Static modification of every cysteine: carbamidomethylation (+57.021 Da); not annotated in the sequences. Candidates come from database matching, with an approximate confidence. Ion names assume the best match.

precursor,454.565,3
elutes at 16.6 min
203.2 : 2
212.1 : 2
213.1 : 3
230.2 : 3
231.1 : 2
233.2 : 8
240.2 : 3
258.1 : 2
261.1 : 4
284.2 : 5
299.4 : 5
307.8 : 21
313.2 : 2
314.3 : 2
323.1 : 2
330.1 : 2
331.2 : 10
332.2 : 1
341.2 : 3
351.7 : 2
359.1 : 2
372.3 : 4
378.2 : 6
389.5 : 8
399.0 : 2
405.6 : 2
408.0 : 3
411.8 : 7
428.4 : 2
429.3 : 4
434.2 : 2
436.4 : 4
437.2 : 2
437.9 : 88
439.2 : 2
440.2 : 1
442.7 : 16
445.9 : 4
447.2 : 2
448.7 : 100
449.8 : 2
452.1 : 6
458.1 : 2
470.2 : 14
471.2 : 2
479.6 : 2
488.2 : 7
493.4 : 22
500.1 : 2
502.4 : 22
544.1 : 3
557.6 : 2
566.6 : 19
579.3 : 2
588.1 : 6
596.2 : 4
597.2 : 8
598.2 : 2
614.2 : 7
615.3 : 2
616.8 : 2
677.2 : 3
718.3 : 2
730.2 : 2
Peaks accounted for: 448.7 precursor-H2O^3, 437.9 y7^2, 493.4 y8-H2O^2, 502.4 y8^2, 307.8 y5^2, 566.6 y9^2, 470.2 b4-H2O, 331.2 y2, 614.2 y5, 488.2 b4, 359.1 b3, 471.2 b4-H2O M+1, 615.3 y5 M+1
Match: ETKEPYPADRR
Chance of being right: 99%
Modified residues: none
Explained intensity: 65%
From protein: L-Lysine--8-amino-7-oxononanoate transaminase (bioK, P53555)
Position in protein: 383-393
Organism: Bacillus subtilis
Measured neutral mass: 1360.673 Da

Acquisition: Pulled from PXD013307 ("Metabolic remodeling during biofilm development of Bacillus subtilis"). Sample species: Bacillus subtilis subsp. subtilis NCIB 3610 = ATCC 6051 = DSM 10. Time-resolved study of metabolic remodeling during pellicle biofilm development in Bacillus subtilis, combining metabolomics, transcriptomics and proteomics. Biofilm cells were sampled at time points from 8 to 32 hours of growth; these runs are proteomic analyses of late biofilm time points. Sample details: strain: NCIB 3610; material: pellicle biofilm cells; time: 28 h. The sample was digested using trypsin. The fragments were produced by HCD. Expect fragment mass errors of up to 0.5 m/z.